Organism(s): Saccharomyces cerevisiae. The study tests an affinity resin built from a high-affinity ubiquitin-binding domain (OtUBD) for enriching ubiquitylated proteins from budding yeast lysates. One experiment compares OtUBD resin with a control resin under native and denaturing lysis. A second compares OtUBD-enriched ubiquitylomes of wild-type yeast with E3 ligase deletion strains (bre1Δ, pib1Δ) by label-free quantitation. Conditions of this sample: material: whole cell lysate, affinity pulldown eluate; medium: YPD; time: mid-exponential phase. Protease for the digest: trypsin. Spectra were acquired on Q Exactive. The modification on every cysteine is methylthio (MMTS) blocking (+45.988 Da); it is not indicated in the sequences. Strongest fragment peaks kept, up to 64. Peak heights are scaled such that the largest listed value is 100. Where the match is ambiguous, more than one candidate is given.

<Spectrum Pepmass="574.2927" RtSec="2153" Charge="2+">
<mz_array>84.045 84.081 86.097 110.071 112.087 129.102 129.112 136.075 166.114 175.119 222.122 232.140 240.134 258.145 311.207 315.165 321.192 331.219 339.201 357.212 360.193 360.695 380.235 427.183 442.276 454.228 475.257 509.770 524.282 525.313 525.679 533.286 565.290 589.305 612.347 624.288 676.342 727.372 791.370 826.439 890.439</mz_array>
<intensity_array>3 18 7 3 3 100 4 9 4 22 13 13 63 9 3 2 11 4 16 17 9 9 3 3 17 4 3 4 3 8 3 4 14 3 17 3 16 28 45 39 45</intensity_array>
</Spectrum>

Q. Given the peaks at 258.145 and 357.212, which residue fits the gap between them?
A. The separation is 99.067, consistent with valine (V) at residue mass 99.068.

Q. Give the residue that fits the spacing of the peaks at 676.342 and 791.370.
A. The two peaks differ by 115.028; this matches aspartate (D), residue mass 115.027.

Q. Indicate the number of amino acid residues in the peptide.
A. 10 amino acid residues.

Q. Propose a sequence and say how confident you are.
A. EKVDSM[Oxidation]GPIR
Conf.: high, 99%

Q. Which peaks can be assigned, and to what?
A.
| m/z | ion |
|---|---|
| 175.119 | y1 |
| 442.276 | y4 |
| 589.305 | y5 |
| 676.342 | y6 |
| 791.370 | y7 |
| 890.439 | y8 |
| 509.770 | y9++ |
| 258.145 | b2 |
| 357.212 | b3 |
| 525.313 | y5-CH4SO |
| 612.347 | y6-CH4SO |
| 727.372 | y7-CH4SO |
| 826.439 | y8-CH4SO |
| 240.134 | b2-H2O |
| 339.201 | b3-H2O |
| 454.228 | b4-H2O |
| 565.290 | parent-H2O++ |
| 84.045 | Imm-E-H2O |
| 84.081 | Imm-K-NH3 |
| 86.097 | Imm-L/I |
| 112.087 | Imm-R-NH3 |
| 129.112 | Imm-R |

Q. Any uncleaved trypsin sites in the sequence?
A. 1 missed: after K2.

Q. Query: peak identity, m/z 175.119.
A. mz=175.119; ion=y1; description=the last residue (R), charge 1+

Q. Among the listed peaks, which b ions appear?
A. b2 and b3.